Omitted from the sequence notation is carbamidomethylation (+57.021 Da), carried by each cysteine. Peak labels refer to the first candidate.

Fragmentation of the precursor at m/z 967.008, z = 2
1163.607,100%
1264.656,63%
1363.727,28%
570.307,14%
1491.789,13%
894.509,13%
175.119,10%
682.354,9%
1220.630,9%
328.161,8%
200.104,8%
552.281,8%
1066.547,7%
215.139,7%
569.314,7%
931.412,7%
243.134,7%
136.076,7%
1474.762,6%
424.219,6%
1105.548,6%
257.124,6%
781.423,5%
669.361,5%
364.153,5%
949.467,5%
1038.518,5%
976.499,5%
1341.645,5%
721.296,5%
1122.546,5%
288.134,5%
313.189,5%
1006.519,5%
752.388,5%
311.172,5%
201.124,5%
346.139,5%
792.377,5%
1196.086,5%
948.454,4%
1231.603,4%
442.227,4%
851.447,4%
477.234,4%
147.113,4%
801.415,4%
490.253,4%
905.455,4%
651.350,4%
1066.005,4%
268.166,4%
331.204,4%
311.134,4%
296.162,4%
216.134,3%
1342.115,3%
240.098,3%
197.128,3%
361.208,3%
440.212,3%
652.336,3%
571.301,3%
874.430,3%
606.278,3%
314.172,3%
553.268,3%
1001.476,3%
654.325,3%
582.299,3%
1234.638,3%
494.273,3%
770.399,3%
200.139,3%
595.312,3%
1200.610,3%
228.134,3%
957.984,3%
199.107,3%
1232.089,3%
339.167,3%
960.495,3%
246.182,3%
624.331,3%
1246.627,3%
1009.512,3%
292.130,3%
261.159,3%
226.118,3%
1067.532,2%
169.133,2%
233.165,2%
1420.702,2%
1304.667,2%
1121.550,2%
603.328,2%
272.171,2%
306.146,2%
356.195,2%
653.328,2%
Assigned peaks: 136.076 [imm Y]; 175.119 [y_1]; 199.107 [int(TP)]; 200.104 [int(AQ)]; 200.139 [int(QV-CO)]; 201.124 [int(VT)]; 215.139 [a_2]; 228.134 [int(QV)]; 243.134 [b_2]; 257.124 [int(QQ)]; 296.162 [b_3-H2O]; 313.189 [int(LAQ)]; 314.172 [b_3]; 328.161 [int(AQQ)]; 331.204 [y_3]; 356.195 [int(QQV)]; 424.219 [b_4-H2O]; 442.227 [b_4]; 494.273 [y_4]; 552.281 [b_5-H2O]; 553.268 [b_5-NH3]; 582.299 [y_11²⁺]; 595.312 [y_5]; 651.350 [b_6-H2O]; 652.336 [b_6-NH3]; 669.361 [b_6]; 682.354 [y_6]; 752.388 [b_7-H2O]; 770.399 [b_7]; 781.423 [y_7]; 801.415 [y_15-H2O²⁺]; 894.509 [y_8]; 957.984 [parent-H2O²⁺]; 1009.512 [y_9]; 1066.547 [y_10]; 1163.607 [y_11]; 1234.638 [b_12-NH3]; 1246.627 [y_12-H2O]; 1264.656 [y_12]; 1363.727 [y_13]; 1474.762 [y_14-NH3]; 1491.789 [y_14]
Interpretation: ELAQQVTPGDIVSTYGVR
Confidence: very high
Molecular formula: C84H137N23O29
Share of listed intensity explained: 63%
Bond coverage: 15 of 17
Species: Homo sapiens
Neutral mass: 1932.001 Da

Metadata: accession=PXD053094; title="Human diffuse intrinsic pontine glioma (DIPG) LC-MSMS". Organism(s): Homo sapiens. The proteins were cleaved with trypsin. Fragmentation by HCD; spectra measured on Q Exactive HF.